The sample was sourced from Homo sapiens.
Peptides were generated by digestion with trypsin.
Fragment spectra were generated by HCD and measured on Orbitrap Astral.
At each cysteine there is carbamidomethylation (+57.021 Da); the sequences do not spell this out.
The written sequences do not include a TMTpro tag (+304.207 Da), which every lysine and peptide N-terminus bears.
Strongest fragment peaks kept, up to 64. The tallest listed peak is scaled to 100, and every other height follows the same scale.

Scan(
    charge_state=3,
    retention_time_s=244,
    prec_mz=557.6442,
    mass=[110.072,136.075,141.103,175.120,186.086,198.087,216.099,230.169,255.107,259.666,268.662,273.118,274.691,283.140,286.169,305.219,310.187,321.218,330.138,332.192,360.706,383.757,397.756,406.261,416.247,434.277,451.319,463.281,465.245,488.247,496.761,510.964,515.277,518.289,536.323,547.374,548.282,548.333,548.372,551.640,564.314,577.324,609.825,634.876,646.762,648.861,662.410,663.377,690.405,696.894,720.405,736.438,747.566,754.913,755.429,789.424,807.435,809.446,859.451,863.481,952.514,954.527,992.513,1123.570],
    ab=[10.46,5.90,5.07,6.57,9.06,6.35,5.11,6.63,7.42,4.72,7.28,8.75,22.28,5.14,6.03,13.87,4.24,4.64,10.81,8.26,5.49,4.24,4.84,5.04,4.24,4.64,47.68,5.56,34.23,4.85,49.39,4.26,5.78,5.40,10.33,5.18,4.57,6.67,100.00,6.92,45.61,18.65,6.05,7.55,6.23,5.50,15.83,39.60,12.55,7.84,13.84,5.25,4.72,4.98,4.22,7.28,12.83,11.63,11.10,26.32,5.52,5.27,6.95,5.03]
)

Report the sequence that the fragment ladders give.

For the precursor at m/z 557.6442 in charge state 3+, the neutral mass is 1669.911 Da.

y series, C-terminal end first, starting from the mass of water plus a proton (19.018):
y1 451.319: +432.301 = K(+304.21)
y2 548.372: +97.053 = P
y4 736.438: +188.066 = a gap (could be G + M, or S + T, in either order)
MH+ - last y ion: 934.48 = a gap that this step does not resolve

Here is the b series, read from the N-terminus and starting from a proton (1.007):
b1 465.245: +464.238 = C(+57.02) with the terminal +304.21
b2 564.314: +99.069 = V
b3 663.377: +99.063 = V
b4 720.405: +57.028 = G
b5 807.435: +87.030 = S
b7 992.513: +185.078 = a gap (could be A + N, or G + Q, in either order)
b8 1123.570: +131.057 = M
From the last b ion up to MH+ less water: 529.34 = a gap (could be K(+304.21) + P, in either order)

The complement of y 736.438 lies 128.05 from b 807.435: Q
The complement of y 736.438 lies 57.03 from b 992.513: G

Sequence matched: CVVGSQGMPK (theoretical mass 1669.914 Da).

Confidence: almost certain
Annotated peaks: int. QG at 186.086; int. SQ-H2O at 198.087; int. SQ at 216.099; int. GSQ-H2O at 255.107; int. GSQ at 273.118; y2(2+) at 274.691; int. GSQG at 330.138; y1 at 451.319; b1 at 465.245; a2 at 536.323; y2 at 548.372; precursor-H2O(3+) at 551.640; b2 at 564.314; b3 at 663.377; b4 at 720.405; y4 at 736.438; b5-H2O at 789.424; b5 at 807.435; b7 at 992.513; b8 at 1123.570